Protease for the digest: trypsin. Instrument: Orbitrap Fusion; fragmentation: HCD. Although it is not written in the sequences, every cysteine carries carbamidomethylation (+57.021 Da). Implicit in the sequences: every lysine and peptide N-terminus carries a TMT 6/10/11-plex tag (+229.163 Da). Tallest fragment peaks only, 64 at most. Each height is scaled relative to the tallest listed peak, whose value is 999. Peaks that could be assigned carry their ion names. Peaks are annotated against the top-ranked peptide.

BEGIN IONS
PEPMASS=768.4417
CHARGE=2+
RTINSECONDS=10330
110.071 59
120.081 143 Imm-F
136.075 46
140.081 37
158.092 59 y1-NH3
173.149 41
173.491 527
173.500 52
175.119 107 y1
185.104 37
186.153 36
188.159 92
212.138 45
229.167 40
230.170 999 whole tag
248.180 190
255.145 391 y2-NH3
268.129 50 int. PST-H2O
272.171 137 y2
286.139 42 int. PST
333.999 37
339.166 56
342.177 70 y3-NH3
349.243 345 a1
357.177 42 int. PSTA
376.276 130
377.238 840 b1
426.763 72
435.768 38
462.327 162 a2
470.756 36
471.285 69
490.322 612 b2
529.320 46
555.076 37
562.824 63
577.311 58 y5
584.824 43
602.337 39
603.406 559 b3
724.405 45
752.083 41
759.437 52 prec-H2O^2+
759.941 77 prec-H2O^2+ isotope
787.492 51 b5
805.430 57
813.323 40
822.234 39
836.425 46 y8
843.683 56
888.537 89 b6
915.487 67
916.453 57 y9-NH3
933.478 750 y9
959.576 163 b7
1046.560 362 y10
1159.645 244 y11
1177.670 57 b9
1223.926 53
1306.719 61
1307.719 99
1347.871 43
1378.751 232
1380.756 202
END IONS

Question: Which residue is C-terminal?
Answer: R (arginine).

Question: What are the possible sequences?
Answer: FILPSTAFASPR (confident)